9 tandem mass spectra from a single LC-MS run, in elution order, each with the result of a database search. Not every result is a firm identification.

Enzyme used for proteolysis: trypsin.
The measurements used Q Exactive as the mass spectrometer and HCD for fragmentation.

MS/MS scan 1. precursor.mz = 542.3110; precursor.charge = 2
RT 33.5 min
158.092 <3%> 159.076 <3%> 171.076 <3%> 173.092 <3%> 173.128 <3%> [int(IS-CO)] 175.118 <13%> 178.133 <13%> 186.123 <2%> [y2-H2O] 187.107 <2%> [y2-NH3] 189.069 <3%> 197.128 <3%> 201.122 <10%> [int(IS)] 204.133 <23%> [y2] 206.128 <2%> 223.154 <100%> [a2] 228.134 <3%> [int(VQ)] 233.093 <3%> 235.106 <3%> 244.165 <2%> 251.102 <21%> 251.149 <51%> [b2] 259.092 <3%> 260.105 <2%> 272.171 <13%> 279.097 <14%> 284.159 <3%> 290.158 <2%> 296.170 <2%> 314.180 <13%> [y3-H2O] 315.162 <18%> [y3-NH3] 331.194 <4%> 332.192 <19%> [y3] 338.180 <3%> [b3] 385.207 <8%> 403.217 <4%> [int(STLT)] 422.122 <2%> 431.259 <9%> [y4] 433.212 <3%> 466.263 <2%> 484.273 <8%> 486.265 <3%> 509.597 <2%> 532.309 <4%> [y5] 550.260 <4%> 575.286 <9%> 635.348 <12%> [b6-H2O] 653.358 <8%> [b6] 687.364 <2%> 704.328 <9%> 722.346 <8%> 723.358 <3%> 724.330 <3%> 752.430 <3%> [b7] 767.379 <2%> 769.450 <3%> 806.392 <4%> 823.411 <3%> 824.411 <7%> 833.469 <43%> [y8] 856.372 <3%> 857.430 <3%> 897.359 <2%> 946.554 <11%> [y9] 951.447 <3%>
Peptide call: HISTLTVQGK (confidence 95%)
Elemental formula: C47H82N14O15
Bonds covered: 7 of 9

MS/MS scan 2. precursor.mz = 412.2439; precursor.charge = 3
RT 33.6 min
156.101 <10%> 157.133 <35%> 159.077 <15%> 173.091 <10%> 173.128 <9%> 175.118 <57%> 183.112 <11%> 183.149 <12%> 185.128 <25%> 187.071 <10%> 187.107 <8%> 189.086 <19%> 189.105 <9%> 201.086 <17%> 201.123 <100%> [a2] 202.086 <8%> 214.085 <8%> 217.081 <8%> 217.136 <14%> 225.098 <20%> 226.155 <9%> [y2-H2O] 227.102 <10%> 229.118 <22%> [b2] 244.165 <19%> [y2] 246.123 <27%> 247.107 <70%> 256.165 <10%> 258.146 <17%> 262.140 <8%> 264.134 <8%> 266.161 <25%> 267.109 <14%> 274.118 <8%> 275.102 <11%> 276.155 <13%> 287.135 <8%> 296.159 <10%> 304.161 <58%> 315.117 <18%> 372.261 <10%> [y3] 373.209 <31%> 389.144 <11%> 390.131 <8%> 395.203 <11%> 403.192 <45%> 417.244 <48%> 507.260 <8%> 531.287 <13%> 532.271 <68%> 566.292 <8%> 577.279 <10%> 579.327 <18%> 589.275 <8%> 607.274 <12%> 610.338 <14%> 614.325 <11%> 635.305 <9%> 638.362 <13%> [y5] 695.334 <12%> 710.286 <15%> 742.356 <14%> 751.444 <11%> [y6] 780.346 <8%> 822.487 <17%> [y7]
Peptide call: VEALAIEHKPK (confidence 80%)

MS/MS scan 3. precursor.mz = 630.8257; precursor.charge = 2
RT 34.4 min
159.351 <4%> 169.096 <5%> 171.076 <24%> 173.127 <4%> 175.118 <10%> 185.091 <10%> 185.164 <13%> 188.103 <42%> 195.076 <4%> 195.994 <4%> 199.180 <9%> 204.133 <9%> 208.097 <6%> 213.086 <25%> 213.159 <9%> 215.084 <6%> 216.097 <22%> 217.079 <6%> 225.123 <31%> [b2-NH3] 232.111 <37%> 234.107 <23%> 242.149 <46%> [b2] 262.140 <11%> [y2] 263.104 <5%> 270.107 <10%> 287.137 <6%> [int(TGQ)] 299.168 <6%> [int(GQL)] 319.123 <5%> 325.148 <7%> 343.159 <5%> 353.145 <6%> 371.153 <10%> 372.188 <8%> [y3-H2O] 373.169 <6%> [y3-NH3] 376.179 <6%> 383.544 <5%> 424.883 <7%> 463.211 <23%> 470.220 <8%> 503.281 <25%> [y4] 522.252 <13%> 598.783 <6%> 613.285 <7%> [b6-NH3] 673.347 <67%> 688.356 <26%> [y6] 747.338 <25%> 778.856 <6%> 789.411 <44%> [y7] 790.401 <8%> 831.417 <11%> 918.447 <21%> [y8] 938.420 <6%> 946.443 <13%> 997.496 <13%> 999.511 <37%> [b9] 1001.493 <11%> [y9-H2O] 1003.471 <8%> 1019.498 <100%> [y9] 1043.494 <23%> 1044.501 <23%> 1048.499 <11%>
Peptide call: LQTETGQLQDK (confidence 95%)
Elemental formula: C52H89N15O21
Bonds covered: 6 of 10

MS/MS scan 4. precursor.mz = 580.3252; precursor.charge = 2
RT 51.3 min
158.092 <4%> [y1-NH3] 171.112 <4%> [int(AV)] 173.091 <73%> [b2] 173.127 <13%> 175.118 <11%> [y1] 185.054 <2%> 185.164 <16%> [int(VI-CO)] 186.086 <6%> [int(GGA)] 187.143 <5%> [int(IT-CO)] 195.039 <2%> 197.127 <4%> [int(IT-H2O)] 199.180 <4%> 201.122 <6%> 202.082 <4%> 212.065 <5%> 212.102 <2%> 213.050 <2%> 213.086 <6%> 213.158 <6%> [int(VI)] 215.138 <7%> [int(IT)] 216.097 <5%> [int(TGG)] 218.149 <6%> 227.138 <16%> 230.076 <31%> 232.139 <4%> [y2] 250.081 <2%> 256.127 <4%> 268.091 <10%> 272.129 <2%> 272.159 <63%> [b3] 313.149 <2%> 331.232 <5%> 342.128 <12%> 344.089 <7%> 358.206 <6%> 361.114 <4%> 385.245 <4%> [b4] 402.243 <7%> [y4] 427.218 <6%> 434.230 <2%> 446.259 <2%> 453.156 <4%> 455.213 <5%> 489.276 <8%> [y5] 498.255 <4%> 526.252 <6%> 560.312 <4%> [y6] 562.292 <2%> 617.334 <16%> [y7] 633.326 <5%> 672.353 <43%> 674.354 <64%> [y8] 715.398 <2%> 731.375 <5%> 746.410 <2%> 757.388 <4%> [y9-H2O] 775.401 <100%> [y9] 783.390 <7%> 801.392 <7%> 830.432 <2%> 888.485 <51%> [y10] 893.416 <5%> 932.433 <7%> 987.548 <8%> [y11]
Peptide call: TAVITGGASGLGR (confidence 65%) or TAIVTGGASGLGR (confidence 10%)

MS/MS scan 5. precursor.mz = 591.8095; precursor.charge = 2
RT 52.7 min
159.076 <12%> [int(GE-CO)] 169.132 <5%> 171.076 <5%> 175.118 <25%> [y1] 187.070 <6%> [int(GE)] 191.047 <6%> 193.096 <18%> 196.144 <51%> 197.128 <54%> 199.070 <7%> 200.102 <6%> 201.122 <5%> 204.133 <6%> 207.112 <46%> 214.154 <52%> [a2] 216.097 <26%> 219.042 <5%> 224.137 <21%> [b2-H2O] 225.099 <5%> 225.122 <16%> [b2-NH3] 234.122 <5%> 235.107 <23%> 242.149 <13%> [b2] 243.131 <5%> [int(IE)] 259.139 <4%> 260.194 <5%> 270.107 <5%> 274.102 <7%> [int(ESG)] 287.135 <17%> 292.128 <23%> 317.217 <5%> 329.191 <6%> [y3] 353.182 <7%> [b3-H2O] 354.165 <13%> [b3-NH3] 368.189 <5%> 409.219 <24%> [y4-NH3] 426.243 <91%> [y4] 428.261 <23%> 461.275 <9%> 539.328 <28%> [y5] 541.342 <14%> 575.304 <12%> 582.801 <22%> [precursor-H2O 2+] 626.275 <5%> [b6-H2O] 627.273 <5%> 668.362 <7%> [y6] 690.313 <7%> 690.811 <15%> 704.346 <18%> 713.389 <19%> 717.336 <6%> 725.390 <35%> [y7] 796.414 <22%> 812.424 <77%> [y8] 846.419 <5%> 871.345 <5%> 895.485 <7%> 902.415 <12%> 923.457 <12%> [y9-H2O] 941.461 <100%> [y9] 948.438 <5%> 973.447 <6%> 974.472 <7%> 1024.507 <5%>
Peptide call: QIESGEIPGPR (confidence 99%)
Elemental formula: C50H83N15O18
Bonds covered: 8 of 10

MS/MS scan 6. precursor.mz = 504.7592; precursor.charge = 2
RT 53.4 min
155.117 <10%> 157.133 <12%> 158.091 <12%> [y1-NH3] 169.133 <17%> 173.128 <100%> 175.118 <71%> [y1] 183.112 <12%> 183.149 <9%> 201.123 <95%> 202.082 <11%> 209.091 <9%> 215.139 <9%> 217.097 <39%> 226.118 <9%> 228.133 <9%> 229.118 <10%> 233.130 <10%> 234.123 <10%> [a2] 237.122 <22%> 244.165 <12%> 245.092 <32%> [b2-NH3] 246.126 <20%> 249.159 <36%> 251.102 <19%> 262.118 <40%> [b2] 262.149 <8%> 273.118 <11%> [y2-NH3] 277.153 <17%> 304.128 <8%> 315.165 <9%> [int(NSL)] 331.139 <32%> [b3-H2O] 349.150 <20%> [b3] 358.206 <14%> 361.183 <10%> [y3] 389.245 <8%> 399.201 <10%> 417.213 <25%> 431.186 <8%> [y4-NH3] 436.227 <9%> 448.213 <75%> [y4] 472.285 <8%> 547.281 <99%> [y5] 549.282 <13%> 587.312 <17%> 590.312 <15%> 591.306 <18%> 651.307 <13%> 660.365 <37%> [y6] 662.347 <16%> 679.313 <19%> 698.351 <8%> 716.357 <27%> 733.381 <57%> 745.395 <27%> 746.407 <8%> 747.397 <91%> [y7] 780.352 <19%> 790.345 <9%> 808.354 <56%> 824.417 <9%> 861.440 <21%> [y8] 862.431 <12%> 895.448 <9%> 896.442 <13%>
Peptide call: FNSLVSADR (confidence 98%)
Elemental formula: C43H69N13O15
Bonds covered: 7 of 8

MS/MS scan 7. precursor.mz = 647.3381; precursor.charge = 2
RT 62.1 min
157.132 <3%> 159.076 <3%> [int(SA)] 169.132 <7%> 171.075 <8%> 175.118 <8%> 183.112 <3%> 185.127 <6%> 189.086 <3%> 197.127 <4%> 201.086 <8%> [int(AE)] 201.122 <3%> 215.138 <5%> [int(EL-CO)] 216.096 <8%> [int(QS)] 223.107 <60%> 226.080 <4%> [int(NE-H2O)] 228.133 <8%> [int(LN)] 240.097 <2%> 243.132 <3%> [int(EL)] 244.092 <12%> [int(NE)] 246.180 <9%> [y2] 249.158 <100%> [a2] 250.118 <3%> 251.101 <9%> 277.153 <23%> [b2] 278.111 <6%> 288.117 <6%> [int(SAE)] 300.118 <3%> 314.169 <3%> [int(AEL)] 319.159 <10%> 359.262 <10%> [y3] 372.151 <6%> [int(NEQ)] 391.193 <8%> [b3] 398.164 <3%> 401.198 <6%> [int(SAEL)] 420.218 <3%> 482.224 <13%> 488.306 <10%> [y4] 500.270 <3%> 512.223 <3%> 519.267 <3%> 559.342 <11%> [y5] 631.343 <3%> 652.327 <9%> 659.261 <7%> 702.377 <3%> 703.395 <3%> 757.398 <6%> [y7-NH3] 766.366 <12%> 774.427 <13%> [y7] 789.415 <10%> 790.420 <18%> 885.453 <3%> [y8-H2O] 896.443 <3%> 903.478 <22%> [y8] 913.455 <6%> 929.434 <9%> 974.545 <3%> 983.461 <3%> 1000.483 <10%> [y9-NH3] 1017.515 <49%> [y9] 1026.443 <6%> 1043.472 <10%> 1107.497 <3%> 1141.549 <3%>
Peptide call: YLNEQSAELVK (confidence 95%)
Elemental formula: C57H92N14O20
Bonds covered: 7 of 10

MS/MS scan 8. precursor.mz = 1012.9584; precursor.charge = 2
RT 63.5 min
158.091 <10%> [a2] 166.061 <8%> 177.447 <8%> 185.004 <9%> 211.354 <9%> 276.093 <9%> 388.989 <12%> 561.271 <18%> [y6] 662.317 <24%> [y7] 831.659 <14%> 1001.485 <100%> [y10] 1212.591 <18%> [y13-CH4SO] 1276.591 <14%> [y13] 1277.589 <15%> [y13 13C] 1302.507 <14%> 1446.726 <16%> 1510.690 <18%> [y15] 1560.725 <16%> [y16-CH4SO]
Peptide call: NANTNSFGAM[+15.9949]PELTGNASGR (confidence 90%)
Elemental formula: C81H129N27O32S
Bonds covered: 5 of 19

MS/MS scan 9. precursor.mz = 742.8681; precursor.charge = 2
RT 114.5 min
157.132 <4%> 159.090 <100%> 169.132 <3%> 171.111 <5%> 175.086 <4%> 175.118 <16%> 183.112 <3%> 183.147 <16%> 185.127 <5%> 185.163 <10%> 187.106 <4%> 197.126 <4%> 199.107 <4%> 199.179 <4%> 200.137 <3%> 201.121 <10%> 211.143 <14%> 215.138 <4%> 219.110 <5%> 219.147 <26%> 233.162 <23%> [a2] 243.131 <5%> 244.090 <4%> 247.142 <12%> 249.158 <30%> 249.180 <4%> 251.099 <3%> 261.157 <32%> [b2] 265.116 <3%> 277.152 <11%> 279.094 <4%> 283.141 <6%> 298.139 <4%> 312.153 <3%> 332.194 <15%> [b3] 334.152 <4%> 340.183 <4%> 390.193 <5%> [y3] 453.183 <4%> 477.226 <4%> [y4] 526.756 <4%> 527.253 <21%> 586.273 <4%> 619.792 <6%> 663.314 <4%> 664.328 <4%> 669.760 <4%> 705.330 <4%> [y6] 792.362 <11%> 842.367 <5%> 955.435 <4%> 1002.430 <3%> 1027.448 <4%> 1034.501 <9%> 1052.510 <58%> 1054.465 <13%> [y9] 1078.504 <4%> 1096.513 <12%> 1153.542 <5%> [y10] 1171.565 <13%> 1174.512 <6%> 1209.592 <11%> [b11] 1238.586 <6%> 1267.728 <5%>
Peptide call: LFAVSFDDLSNEK (confidence 85%)
Elemental formula: C67H101N15O23
Bonds covered: 7 of 12